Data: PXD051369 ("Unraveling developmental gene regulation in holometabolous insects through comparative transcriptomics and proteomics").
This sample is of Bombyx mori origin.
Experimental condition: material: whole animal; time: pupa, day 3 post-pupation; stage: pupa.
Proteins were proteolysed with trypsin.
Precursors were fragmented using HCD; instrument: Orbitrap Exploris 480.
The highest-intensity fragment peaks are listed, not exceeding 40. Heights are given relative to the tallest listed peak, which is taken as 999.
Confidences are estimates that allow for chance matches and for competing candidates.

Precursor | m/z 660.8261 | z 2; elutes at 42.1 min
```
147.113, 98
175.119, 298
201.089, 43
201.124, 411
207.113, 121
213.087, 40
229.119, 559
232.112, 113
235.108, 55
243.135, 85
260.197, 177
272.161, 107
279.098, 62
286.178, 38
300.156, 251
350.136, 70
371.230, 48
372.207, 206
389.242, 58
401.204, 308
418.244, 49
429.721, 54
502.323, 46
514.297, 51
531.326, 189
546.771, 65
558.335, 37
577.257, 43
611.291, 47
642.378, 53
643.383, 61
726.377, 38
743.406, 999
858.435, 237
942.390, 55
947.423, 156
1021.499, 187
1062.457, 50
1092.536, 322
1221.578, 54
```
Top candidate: VEAYDPDIKDR - 0.99
Elemental formula: C57H89N15O21; Calculated monoisotopic mass: 1319.6357 Da; Share of listed intensity explained: 76%; Cleavages seen: 8 of 10; Neutral mass: 1319.638 Da; Stretches of unproven order: P6-D7, K9-D10
Annotation:
  175.119 y1+
  418.244 y3+
  531.326 y4+
  743.406 y6+
  372.207 y6++
  858.435 y7+
  429.721 y7++
  1021.499 y8+
  1092.536 y9+
  546.771 y9++
  1221.578 y10+
  611.291 y10++
  229.119 b2+
  300.156 b3+
  514.297 y4-NH3+
  726.377 y6-NH3+
  201.124 a2+
  272.161 a3+
  201.089 int. EA
  207.113 int. AY-CO
  213.087 int. DP
  235.108 int. AY
  279.098 int. YD
  350.136 int. AYD